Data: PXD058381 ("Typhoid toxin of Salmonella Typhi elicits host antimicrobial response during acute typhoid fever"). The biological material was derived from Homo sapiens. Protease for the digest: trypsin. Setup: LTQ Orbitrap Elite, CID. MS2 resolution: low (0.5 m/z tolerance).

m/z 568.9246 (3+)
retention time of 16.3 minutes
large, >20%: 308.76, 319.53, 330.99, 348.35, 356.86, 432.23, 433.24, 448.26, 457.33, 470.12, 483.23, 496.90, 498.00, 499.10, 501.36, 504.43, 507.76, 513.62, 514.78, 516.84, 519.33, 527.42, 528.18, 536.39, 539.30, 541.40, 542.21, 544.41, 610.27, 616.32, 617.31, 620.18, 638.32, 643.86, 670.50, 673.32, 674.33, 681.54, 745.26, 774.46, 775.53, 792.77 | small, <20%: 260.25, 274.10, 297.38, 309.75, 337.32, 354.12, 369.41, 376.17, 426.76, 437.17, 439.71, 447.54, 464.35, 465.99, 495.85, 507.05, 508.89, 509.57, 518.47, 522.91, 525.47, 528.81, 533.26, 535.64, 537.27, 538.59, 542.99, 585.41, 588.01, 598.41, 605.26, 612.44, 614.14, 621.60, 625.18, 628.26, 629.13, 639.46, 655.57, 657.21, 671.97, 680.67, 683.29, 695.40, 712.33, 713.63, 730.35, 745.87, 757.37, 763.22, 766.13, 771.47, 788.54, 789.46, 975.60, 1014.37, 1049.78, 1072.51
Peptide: QSESSHGW(diox)TGPSTGVR
Est. probability: 90%
Formula: C69H105N23O28
Calculated mass: 1703.7499 Da
Explained intensity: 26%
Backbone bonds with an ion: 9 of 15
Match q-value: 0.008
Protein match: Filaggrin (FLG, P20930)
Taxon: Homo sapiens
Precursor neutral mass: 1703.752 Da
Assignments:
m/z 274.10: y2
m/z 432.23: y4 or b4
m/z 496.90: y9^2
m/z 516.84: b9^2
m/z 519.33: y5
m/z 525.47: y10^2
m/z 536.39: b10-18^2
m/z 616.32: y6
m/z 673.32: y7
m/z 674.33: y7 iso1
m/z 745.26: y14^2
m/z 766.13: b15^2
m/z 774.46: y8
m/z 775.53: y8 iso1